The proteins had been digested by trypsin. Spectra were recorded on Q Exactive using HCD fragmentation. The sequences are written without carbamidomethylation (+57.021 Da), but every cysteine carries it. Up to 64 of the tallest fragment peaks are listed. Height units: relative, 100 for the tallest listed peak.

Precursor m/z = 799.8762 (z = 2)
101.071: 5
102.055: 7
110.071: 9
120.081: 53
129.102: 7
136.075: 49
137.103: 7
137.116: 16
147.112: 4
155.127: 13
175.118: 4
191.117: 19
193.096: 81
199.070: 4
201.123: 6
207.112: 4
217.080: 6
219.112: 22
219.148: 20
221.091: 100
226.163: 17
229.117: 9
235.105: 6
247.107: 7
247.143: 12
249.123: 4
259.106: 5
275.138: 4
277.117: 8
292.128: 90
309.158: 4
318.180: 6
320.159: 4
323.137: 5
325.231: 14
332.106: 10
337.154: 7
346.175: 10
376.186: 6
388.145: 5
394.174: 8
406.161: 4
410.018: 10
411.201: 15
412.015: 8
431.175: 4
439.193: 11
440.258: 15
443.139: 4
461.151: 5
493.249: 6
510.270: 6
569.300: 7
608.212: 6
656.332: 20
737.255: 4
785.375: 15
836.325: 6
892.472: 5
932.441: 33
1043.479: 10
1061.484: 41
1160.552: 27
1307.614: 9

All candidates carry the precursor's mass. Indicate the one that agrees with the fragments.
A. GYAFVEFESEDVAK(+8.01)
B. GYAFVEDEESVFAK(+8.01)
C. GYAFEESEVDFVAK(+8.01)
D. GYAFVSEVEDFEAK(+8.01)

A; GYAFVEFESEDVAK(+8.01).

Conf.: 99%
Fragment assignments: 221.091 (b2), 292.128 (b3), 193.096 (a2), 120.081 (imm(F)), 136.075 (imm(Y)), 1061.484 (y9), 932.441 (y8), 1160.552 (y10), 219.112 (int. AF), 656.332 (y6), 219.148 (int. FV-CO), 191.117 (int. AF-CO), 226.163 (y2), 137.116 (y1-H2O), 785.375 (y7), 440.258 (y4), 411.201 (a4), 325.231 (y3), 155.127 (y1), 247.143 (int. FV), 439.193 (b4), 1043.479 (y9-H2O), 332.106 (int. SED), 229.117 (int. VE), 1307.614 (y11), 277.117 (int. EF), 569.300 (y5), 102.055 (imm(E)), 376.186 (int. FVE), 318.180 (int. AFV), 201.123 (int. VE-CO), 235.105 (int. YA), 217.080 (int. ES), 461.151 (int. ESED), 259.106 (int. EF-H2O), 431.175 (int. SEDV), 207.112 (int. YA-CO), 249.123 (int. EF-CO), 199.070 (int. ES-H2O), 406.161 (int. EFE)